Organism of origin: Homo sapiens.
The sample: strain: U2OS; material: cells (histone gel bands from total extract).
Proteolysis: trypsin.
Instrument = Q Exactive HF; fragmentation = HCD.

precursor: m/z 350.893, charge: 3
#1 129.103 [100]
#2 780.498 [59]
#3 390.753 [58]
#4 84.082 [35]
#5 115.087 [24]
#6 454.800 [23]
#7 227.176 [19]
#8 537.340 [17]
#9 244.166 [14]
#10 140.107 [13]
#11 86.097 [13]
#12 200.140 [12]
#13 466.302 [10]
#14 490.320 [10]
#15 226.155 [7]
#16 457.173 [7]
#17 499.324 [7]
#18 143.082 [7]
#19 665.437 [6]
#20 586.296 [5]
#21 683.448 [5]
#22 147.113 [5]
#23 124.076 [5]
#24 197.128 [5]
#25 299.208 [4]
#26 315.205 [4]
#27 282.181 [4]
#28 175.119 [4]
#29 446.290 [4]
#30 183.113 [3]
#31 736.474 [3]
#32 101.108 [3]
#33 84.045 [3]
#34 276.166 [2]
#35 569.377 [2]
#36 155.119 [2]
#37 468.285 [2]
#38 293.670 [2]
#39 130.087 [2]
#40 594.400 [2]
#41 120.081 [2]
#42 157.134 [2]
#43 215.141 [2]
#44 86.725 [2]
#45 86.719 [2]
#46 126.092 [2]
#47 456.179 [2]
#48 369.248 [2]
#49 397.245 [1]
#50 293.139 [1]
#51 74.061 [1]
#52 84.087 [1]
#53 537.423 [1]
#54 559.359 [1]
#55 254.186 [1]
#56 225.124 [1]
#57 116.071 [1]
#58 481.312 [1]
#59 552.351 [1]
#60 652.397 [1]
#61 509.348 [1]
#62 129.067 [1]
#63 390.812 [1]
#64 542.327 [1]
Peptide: AAKPK(prop)K(prop)APK (0.90)
Formula: C49H87N13O12; Calculated monoisotopic mass: 1049.6597 Da; Intensity explained: 77%; Backbone bonds with an ion: 8 of 8; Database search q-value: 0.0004; Taxon: Homo sapiens; Order not fixed by the main ion series: none
Peak annotations:
y1++ 74.061
Imm-K-NH3 84.082
Imm-K 101.108
a2 115.087
y1-H2O 129.103
y1-NH3 130.087
b2 143.082
y1 147.113
internal AK 200.140
y2-H2O 226.155
y2 244.166
internal PK(prop)-CO 254.186
internal PK(prop) 282.181
y3 315.205
internal K(prop)K(prop) 369.248
y6++ 390.753
y7-NH3++ 446.290
y7++ 454.800
internal PK(prop)K(prop) 466.302
y4-H2O 481.312
y8++ 490.320
y4 499.324
internal PK(prop)K(prop)A 537.340
b5 552.351
internal KPK(prop)K(prop) 594.400
y5 683.448
b6 736.474
y6 780.498